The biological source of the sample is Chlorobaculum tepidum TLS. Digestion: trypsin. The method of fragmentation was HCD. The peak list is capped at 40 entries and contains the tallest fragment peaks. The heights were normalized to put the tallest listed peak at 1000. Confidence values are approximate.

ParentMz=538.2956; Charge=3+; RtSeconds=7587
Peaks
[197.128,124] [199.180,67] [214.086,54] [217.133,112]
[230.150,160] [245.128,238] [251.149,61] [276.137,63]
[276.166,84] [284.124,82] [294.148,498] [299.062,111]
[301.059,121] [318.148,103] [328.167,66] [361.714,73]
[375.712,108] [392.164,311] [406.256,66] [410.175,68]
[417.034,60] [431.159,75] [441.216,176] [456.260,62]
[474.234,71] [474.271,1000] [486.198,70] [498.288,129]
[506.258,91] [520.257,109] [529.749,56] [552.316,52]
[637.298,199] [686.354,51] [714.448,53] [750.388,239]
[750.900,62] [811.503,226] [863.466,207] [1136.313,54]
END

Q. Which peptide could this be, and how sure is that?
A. LKEELHLLMTETR (prob. 99%)

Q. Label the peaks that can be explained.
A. y2 (276.166) | b6^2 (375.712) | y4 (506.258) | y5 (637.298) | y11^2 (686.354) | y6 (750.388) | y7 (863.466)

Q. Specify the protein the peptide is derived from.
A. Transcription elongation factor GreA (greA, Q8KCH5), residues 15 to 27.

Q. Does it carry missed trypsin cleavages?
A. Cleavage did not occur after K2; the total is 1.

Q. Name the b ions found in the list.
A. b6.